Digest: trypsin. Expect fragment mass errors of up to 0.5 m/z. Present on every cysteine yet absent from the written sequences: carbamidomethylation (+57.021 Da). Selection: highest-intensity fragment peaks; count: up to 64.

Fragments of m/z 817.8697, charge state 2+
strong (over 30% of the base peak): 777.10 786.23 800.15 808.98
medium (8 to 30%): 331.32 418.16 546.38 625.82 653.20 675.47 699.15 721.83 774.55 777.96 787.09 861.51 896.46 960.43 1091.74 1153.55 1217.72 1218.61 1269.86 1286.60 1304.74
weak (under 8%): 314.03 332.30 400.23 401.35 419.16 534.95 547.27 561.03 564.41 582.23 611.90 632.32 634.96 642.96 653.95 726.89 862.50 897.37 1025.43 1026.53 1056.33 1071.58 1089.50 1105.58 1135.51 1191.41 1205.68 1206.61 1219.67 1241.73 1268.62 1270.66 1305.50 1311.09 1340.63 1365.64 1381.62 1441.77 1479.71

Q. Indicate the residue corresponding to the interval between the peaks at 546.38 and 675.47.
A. Between the peaks lies a gap of 129.09, matching glutamate (E), for which the residue mass is 129.04.

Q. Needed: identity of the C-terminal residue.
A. Lysine (K)

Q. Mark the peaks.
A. 331.32 is y3 | 418.16 is y4 | 546.38 is y5 | 675.47 is y6 | 861.51 is y8 | 1105.58 is y10 | 1381.62 is y12 | 774.55 is b6 | 960.43 is b8 | 1089.50 is b9 | 1217.72 is b10 | 1304.74 is b11 | 400.23 is y4-H2O | 1071.58 is b9-H2O | 1286.60 is b11-H2O | 808.98 is prec-H2O 2+ | 1218.61 is b10 isotope

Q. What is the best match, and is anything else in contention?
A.
1. RPM[+15.9949]EEDGEEKSPSK	99%

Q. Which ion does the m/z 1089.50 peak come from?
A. m/z 1089.50 represents b9, namely the first 9 residues (RPMEEDGEE), charge 1+.

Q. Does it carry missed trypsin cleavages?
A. 1, on the C-terminal side of K10.

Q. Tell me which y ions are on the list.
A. y3, y4, y5, y6, y8, y10 and y12.

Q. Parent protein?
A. Interleukin enhancer-binding factor 3 (ILF3, Q12906), residues 372 to 385.